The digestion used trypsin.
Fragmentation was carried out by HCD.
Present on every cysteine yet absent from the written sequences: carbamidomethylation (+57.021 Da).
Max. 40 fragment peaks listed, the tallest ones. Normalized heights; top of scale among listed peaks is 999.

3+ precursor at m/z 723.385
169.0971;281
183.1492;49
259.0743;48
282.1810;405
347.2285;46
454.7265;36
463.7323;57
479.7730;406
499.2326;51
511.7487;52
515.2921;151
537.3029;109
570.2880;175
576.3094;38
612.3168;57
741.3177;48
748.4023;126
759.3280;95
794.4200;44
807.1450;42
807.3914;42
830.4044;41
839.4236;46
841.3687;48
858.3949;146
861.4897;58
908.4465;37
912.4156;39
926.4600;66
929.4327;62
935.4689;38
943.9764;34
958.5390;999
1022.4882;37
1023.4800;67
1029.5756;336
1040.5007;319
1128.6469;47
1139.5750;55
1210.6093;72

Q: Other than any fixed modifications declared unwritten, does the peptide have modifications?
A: None.

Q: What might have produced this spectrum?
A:
#1 PALPGTSTNSNVAPLCQITVK, probability 99%

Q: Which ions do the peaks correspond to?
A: 169.0971 = b2, 282.1810 = b3, 347.2285 = y3, 479.7730 = y8 2+, 499.2326 = int PLCQ, 515.2921 = y9 2+, 537.3029 = b6, 612.3168 = int PLCQI, 748.4023 = y6, 839.4236 = b9, 861.4897 = y7, 908.4465 = b10-H2O, 926.4600 = b10, 935.4689 = y18-NH3 2+, 958.5390 = y8, 1022.4882 = b11-H2O, 1023.4800 = b11-NH3, 1029.5756 = y9, 1040.5007 = b11, 1128.6469 = y10, 1139.5750 = b12, 1210.6093 = b13

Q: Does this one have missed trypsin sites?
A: No missed cleavages.

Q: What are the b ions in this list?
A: b2, b3, b6, b9, b10, b11, b12 and b13.

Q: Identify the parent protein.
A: Zinc finger and BTB domain-containing protein 38 (ZBTB38, Q8NAP3), residues 822 to 842.